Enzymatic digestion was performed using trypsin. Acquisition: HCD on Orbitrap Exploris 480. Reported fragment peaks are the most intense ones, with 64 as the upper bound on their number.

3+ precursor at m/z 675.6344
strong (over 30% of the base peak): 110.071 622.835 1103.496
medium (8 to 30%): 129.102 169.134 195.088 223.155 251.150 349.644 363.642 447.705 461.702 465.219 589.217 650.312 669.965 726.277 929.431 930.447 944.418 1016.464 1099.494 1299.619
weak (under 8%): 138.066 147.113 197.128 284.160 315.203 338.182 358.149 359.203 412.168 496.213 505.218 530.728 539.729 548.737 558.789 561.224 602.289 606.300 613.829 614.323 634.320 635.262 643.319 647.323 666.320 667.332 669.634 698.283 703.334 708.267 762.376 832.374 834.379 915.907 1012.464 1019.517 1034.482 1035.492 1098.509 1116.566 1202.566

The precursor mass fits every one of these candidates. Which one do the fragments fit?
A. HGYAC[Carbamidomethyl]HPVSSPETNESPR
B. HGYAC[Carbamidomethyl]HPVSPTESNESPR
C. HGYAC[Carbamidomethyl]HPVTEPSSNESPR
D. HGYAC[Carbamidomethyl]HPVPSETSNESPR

A, that is, HGYAC[Carbamidomethyl]HPVSSPETNESPR.

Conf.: 99%
Fragment annotation:
110.071  imm. H
1103.496  y10
726.277  b6
929.431  y8
461.702  b8²⁺
363.642  b6²⁺
944.418  y17²⁺
650.312  y12²⁺
1299.619  y12
1016.464  y9
169.134  int(PV-CO)
589.217  b5
669.965  precursor-H2O³⁺+i
195.088  b2
465.219  y8²⁺
698.283  a6
539.729  b10-H2O²⁺
412.168  b7²⁺
505.218  b9²⁺
703.334  y6
669.634  precursor-H2O³⁺
1202.566  y11
197.128  int(PV)
915.907  y16²⁺
548.737  b10²⁺
496.213  b9-H2O²⁺
359.203  y3
832.374  y7
561.224  a5
834.379  y15²⁺
284.160  int(PVS)
358.149  b3
602.289  y5
708.267  b6-H2O